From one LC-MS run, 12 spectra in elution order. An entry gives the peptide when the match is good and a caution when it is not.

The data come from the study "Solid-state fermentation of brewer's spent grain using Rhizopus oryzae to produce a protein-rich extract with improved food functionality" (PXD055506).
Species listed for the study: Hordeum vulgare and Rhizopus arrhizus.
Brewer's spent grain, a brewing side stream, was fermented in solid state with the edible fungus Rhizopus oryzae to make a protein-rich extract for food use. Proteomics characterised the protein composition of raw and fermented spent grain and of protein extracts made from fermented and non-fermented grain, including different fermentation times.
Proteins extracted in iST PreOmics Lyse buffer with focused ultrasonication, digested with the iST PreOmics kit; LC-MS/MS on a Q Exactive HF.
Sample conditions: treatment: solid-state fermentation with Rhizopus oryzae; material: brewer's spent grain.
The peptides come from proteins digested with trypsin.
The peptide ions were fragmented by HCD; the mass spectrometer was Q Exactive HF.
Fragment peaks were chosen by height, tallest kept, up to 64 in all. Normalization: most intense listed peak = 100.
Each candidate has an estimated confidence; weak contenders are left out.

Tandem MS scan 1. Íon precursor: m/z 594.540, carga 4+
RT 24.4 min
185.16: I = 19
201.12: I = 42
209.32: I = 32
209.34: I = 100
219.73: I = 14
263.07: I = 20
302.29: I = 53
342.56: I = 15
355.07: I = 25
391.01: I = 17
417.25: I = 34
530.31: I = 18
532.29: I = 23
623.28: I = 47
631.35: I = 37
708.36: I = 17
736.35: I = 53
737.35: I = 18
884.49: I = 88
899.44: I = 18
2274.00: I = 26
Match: VEHEQIYM[+15.9949]DLSEPGVVDNRK selected as M+1
Match confidence: 0.90
PTMs: oxidation on M8
Annotated peaks:
y8 884.49
b6 736.35
b5 623.28
a2 201.12
y5 631.35
y3 417.25
y4 532.29
internal-M[+15.9949]D 263.07
b7 899.44
a6 708.36

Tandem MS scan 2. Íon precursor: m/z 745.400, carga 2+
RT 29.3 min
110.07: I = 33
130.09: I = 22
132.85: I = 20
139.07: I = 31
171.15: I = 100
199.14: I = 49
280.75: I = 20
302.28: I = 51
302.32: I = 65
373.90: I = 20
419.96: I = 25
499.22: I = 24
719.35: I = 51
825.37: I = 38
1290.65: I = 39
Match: VVSLTNGVLSENEK selected as M+1
Match confidence: 0.60
Annotated peaks:
a2 171.15
y6 719.35
b2 199.14
y12 1290.65
y1-NH3 130.09

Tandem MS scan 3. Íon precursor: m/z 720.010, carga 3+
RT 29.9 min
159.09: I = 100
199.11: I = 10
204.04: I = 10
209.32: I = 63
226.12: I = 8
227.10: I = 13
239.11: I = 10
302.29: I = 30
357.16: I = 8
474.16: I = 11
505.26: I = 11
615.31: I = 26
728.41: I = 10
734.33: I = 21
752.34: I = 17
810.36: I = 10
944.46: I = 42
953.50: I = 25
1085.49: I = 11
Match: GATHFTHWFQPLNDGTAEK selected as M+1
Match confidence: 0.90
PTMs: none
Annotated peaks:
imm(W) 159.09
y9 944.46
y7 734.33
b7 752.34
y5 505.26
b9 1085.49
internal-TH 239.11
internal-QP 226.12

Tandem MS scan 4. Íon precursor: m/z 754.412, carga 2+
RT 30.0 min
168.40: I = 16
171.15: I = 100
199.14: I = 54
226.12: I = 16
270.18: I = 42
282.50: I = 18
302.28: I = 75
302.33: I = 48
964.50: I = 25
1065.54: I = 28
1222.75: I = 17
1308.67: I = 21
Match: VVAATTAQIQEFTK selected as M+1
Match confidence: 0.90
PTMs: none
Annotated peaks:
a2 171.15
b2 199.14
b3 270.18
y9 1065.54
y8 964.50
y12 1308.67

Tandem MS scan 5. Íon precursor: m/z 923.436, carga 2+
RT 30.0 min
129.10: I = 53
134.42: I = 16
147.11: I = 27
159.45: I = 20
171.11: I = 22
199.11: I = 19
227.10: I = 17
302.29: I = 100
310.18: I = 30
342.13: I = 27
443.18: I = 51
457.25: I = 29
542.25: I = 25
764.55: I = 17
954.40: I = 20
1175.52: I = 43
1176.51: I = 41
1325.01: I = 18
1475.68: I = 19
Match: TPEDVKPEEYAEFYK selected as M+1
Match confidence: 0.99
PTMs: none
Annotated peaks:
y1-H2O 129.10
b4 443.18
y9 1175.52
y2 310.18
y3 457.25
y1 147.11
internal-PED 342.13
b5 542.25
a2 171.11
b2 199.11
internal-PE 227.10

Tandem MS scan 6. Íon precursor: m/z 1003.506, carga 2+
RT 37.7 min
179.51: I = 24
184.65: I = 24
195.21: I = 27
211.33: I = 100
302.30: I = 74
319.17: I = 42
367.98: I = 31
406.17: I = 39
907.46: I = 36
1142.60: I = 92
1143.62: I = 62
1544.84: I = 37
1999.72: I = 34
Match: no reliable match

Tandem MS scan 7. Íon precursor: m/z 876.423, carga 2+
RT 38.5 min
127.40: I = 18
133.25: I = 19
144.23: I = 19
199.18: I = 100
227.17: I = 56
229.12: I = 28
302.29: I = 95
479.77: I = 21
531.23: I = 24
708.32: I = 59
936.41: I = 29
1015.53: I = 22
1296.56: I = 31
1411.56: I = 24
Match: LILDSSWNNPSGEYR selected as M+1
Match confidence: 0.90
PTMs: none
Annotated peaks:
a2 199.18
y6 708.32
b2 227.17
y11 1296.56
y8 936.41
internal-LD 229.12
y12 1411.56

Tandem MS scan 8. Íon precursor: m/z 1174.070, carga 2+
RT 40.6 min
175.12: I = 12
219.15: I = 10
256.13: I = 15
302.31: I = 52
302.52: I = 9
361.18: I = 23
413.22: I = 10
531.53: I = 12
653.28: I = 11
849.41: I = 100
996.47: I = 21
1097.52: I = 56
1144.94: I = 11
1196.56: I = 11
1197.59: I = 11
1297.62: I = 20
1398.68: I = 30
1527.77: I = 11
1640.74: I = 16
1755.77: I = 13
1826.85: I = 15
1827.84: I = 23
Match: VFTTAADNQTTVTFPVYEGER selected as M+1
Match confidence: 0.90
PTMs: none
Annotated peaks:
y7 849.41
y9 1097.52
y12 1398.68
y3 361.18
y16+i 1827.84
y8 996.47
y11 1297.62
y16 1826.85
y1 175.12
y5 653.28
a2 219.15

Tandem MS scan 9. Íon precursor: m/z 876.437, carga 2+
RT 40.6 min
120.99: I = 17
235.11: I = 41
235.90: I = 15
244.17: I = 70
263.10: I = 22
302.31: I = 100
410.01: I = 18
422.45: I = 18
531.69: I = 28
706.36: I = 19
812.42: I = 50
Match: DFIQENAQVAIYDPK selected as M+1
Match confidence: 0.60
Annotated peaks:
y2 244.17
a2 235.11
b2 263.10
y6 706.36

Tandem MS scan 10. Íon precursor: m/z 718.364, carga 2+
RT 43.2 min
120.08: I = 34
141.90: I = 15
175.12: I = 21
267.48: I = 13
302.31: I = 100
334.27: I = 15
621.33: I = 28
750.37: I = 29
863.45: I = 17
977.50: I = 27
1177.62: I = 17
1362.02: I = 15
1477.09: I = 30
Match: QESLNIEAVFER selected as M+1
Match confidence: 0.90
PTMs: none
Annotated peaks:
imm(F) 120.08
y6 750.37
y5 621.33
y8 977.50
y1 175.12
y10 1177.62
y7 863.45

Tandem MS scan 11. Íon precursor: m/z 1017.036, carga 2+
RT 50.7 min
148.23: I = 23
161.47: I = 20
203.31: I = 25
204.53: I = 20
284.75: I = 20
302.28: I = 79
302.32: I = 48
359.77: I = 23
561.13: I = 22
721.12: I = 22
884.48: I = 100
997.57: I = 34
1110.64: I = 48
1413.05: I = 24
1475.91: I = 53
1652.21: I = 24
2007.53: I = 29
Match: EISTDYNVLIPEEGLALR selected as M+1
Match confidence: 0.60
Annotated peaks:
y8 884.48
y10 1110.64
y9 997.57

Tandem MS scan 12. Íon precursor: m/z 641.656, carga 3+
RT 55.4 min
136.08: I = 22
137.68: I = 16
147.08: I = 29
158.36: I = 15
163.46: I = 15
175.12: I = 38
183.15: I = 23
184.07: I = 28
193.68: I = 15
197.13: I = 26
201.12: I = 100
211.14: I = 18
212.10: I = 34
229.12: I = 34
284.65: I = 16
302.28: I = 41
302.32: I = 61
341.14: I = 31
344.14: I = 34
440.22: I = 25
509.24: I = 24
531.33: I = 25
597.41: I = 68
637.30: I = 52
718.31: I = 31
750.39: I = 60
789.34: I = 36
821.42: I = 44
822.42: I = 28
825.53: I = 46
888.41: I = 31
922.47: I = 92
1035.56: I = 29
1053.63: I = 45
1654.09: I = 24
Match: PNEVYDAVLTAIQNGYR
Match confidence: 0.99
PTMs: none
Annotated peaks:
internal-EV-CO 201.12
y8 922.47
y6 750.39
y5 637.30
y7 821.42
y1 175.12
b7 789.34
b2 212.10
internal-EV 229.12
b8 888.41
b3 341.14
b6 718.31
y9 1035.56
b4 440.22
y4 509.24
imm(Y) 136.08